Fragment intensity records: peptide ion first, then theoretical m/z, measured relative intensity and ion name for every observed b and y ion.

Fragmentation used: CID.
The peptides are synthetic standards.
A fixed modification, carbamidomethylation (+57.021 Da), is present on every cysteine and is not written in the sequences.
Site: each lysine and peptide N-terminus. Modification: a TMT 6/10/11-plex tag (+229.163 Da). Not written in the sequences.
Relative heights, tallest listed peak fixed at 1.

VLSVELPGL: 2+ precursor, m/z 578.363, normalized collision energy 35
286.176 | 0.610 "y3"
399.260 | 0.050 "y4"
442.323 | 0.040 "b2"
528.303 | 0.010 "y5"
628.423 | 0.020 "b4"
757.466 | 0.070 "b5"
870.550 | 1.000 "b6"
1024.624 | 0.010 "b8"

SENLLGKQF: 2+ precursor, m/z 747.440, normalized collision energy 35
317.202 | 0.090 "b1"
446.245 | 0.220 "b2"
560.288 | 0.250 "b3"
600.871 | 0.760 "b7 2+"
651.403 | 0.240 "y3"
664.901 | 1.000 "b8 2+"
673.372 | 0.820 "b4"
708.424 | 0.650 "y4"
786.456 | 0.380 "b5"
821.508 | 0.400 "y5"
843.477 | 0.100 "b6"
934.592 | 0.170 "y6"
1048.635 | 0.310 "y7"
1177.678 | 0.110 "y8"
1200.735 | 0.040 "b7"

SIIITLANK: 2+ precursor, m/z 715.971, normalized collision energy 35
317.202 | 0.330 "b1"
376.276 | 0.200 "y1"
430.286 | 0.620 "b2"
490.319 | 0.380 "y2"
543.370 | 0.940 "b3"
561.356 | 0.670 "y3"
656.454 | 0.670 "b4"
674.440 | 0.440 "y4"
757.502 | 0.420 "b5"
775.488 | 1.000 "y5"
870.586 | 0.290 "b6"
888.572 | 0.860 "y6"
941.623 | 0.310 "b7"
1001.656 | 0.560 "y7"
1055.666 | 0.090 "b8"
1114.740 | 0.170 "y8"

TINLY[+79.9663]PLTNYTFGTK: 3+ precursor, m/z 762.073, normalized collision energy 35
331.218 | 0.031 "b1"
341.210 | 0.010 "y4 2+"
376.276 | 1.000 "y1"
391.734 | 0.041 "y5 2+"
444.302 | 0.051 "b2"
473.266 | 0.143 "y6 2+"
477.323 | 0.337 "y2"
530.287 | 0.133 "y7 2+"
534.345 | 0.745 "y3"
558.345 | 0.082 "b3"
580.811 | 0.112 "y8 2+"
637.353 | 0.071 "y9 2+"
671.429 | 0.184 "b4"
681.413 | 0.510 "y4"
685.880 | 0.327 "y10 2+"
782.461 | 0.449 "y5"
807.394 | 0.061 "y11 2+"
914.459 | 0.745 "b5"
920.958 | 0.041 "y13 2+"
945.524 | 0.347 "y6"
977.500 | 0.082 "y14 2+"
1011.511 | 0.031 "b6"
1059.567 | 0.133 "y7"
1124.595 | 0.184 "b7"
1160.615 | 0.020 "y8"
1225.643 | 0.061 "b8"
1339.686 | 0.061 "b9"
1370.752 | 0.010 "y10"
1502.749 | 0.031 "b10"
1603.797 | 0.010 "b11"

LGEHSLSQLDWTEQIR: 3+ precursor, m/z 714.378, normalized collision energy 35
288.203 | 0.050 "y2"
333.692 | 0.150 "b4 2+"
343.254 | 0.060 "b1"
377.208 | 0.300 "b5 2+"
400.276 | 0.030 "b2"
416.262 | 0.090 "y3"
433.750 | 0.130 "b6 2+"
477.266 | 0.180 "b7 2+"
529.318 | 0.190 "b3"
530.775 | 0.050 "y8 2+"
541.296 | 0.680 "b8 2+"
545.304 | 0.170 "y4"
594.804 | 0.020 "y9 2+"
597.838 | 0.370 "b9 2+"
638.320 | 0.040 "y10 2+"
646.352 | 0.500 "y5"
655.351 | 1.000 "b10 2+"
666.377 | 0.180 "b4"
694.862 | 0.030 "y11 2+"
738.378 | 0.020 "y12 2+"
748.391 | 0.160 "b11 2+"
753.409 | 0.070 "b5"
798.915 | 0.090 "b12 2+"
806.908 | 0.010 "y13 2+"
832.431 | 0.490 "y6"
863.436 | 0.070 "b13 2+"
866.493 | 0.120 "b6"
871.429 | 0.010 "y14 2+"
899.940 | 0.010 "y15 2+"
927.465 | 0.160 "b14 2+"
947.458 | 0.800 "y7"
953.525 | 0.060 "b7"
984.007 | 0.160 "b15 2+"
1060.542 | 0.310 "y8"
1081.584 | 0.030 "b8"
1188.601 | 0.100 "y9"
1194.668 | 0.010 "b9"
1275.633 | 0.160 "y10"
1309.695 | 0.020 "b10"
1388.717 | 0.040 "y11"

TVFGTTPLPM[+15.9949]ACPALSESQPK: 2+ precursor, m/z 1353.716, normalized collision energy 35
376.276 | 0.010 "y1"
430.286 | 0.100 "b2"
473.328 | 0.610 "y2"
577.355 | 0.180 "b3"
601.387 | 0.040 "y3"
634.376 | 0.150 "b4"
688.419 | 0.210 "y4"
708.871 | 0.020 "y11 2+"
735.424 | 0.330 "b5"
817.462 | 0.150 "y5"
830.915 | 0.060 "y13 2+"
836.472 | 0.800 "b6"
887.457 | 0.030 "y14 2+"
904.494 | 0.380 "y6"
933.524 | 0.020 "b7"
935.984 | 0.050 "y15 2+"
986.508 | 0.030 "y16 2+"
1017.578 | 0.150 "y7"
1046.608 | 1.000 "b8"
1065.542 | 0.010 "y18 2+"
1088.615 | 0.050 "y8"
1139.076 | 0.030 "y19 2+"
1143.661 | 0.020 "b9"
1185.668 | 0.740 "y9"
1188.611 | 0.060 "y20 2+"
1290.697 | 0.450 "b10"
1361.734 | 0.040 "b11"
1416.735 | 0.180 "y11"
1521.764 | 0.190 "b12"
1563.771 | 0.020 "y12"
1660.824 | 0.650 "y13"
1689.854 | 0.050 "b14"
1773.908 | 0.020 "y14"
1802.938 | 0.090 "b15"
1870.960 | 0.460 "y15"
1889.970 | 0.030 "b16"
1972.008 | 0.060 "y16"